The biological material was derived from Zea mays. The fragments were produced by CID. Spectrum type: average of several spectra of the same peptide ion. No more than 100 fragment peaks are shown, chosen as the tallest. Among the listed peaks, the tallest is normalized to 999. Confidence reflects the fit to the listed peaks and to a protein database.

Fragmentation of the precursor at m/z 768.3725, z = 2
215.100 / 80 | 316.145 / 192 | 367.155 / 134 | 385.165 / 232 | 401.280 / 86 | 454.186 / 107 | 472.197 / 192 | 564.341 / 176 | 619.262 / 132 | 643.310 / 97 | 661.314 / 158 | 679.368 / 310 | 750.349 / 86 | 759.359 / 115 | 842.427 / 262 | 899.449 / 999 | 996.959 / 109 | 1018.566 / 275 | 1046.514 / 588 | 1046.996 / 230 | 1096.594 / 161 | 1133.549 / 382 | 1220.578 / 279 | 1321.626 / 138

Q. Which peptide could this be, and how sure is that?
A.
1. DVTSSFGYDYLLR, firm

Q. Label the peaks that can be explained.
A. 401.280: y3, 564.341: y4, 679.368: y5, 842.427: y6, 899.449: y7, 1046.514: y8, 1133.549: y9, 1220.578: y10, 1321.626: y11, 661.314: y11++, 215.100: b2, 316.145: b3, 385.165: b4-H2O, 472.197: b5-H2O, 619.262: b6-H2O, 759.359: prec-H2O++

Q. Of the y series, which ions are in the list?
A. y3, y4, y5, y6, y7, y8, y9, y10 and y11.